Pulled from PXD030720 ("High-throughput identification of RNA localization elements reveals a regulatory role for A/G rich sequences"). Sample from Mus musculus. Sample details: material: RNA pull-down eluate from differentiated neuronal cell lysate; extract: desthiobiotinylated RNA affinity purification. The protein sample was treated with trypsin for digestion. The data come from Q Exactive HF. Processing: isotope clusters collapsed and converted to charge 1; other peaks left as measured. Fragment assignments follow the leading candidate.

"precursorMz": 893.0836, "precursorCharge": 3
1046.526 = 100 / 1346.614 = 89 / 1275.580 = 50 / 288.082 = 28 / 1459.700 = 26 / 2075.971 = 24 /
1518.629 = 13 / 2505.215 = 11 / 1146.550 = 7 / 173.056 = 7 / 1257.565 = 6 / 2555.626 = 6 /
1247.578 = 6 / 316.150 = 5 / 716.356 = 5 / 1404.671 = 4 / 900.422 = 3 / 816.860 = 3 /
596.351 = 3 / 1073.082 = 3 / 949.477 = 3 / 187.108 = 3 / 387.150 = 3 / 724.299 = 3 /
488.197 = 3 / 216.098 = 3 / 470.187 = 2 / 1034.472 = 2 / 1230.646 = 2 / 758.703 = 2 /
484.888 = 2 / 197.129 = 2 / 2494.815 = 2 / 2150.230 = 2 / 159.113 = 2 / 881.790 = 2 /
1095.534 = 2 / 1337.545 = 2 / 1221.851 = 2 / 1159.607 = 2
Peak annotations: y5 596.351 | y20^2 1095.534 | y23 +DVT 2505.215 | b2 +DG 173.056 | b3 +D 288.082 | b4 +V 387.150 | b5 +T 488.197 | b5-H2O 470.187 | b13-NH3 1257.565
What it could be: {"DGDVTITN(+0.98)DGATILSM(+15.99)MDVDHQIAK": 0.45}